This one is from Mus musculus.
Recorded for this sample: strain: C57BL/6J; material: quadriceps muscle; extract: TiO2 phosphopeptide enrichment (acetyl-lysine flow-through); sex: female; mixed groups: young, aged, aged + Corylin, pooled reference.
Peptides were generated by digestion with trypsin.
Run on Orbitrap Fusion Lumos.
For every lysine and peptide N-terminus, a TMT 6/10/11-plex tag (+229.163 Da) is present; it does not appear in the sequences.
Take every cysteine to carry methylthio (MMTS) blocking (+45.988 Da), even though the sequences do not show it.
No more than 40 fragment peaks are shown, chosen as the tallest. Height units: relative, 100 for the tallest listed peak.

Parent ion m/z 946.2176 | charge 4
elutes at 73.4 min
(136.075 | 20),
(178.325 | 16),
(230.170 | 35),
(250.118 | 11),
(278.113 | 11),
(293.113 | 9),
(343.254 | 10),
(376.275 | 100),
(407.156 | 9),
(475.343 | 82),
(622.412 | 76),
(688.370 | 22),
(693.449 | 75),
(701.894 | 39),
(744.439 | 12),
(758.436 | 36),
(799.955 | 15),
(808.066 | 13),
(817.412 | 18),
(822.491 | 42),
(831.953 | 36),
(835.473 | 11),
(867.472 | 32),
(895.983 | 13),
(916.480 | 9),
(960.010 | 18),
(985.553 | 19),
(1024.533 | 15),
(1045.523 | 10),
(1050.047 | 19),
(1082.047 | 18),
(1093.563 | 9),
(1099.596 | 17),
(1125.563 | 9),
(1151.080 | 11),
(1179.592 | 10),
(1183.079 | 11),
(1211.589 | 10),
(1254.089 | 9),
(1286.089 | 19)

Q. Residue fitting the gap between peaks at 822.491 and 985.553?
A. For a gap of 163.062, the match is tyrosine (Y), with residue mass 163.063.

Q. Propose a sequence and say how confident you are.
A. LTEDEVEKLM(ox)AGQEDSNGCINYEAFVK
Reliability: 99%

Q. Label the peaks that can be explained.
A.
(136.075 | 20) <Y immonium>,
(178.325 | 16) <?>,
(230.170 | 35) <whole tag>,
(250.118 | 11) <int NY-CO>,
(278.113 | 11) <int NY>,
(293.113 | 9) <int YE>,
(343.254 | 10) <b1>,
(376.275 | 100) <y1>,
(407.156 | 9) <int NYE>,
(475.343 | 82) <y2>,
(622.412 | 76) <y3>,
(688.370 | 22) <b4>,
(693.449 | 75) <y4>,
(701.894 | 39) <b8²⁺>,
(744.439 | 12) <?>,
(758.436 | 36) <b9²⁺>,
(799.955 | 15) <?>,
(808.066 | 13) <?>,
(817.412 | 18) <b5>,
(822.491 | 42) <y5>,
(831.953 | 36) <b10²⁺>,
(835.473 | 11) <?>,
(867.472 | 32) <b11²⁺>,
(895.983 | 13) <b12²⁺>,
(916.480 | 9) <b6>,
(960.010 | 18) <b13²⁺>,
(985.553 | 19) <y6>,
(1024.533 | 15) <b14²⁺>,
(1045.523 | 10) <b7>,
(1050.047 | 19) <?>,
(1082.047 | 18) <b15²⁺>,
(1093.563 | 9) <?>,
(1099.596 | 17) <y7>,
(1125.563 | 9) <b16²⁺>,
(1151.080 | 11) <?>,
(1179.592 | 10) <?>,
(1183.079 | 11) <?>,
(1211.589 | 10) <?>,
(1254.089 | 9) <?>,
(1286.089 | 19) <?>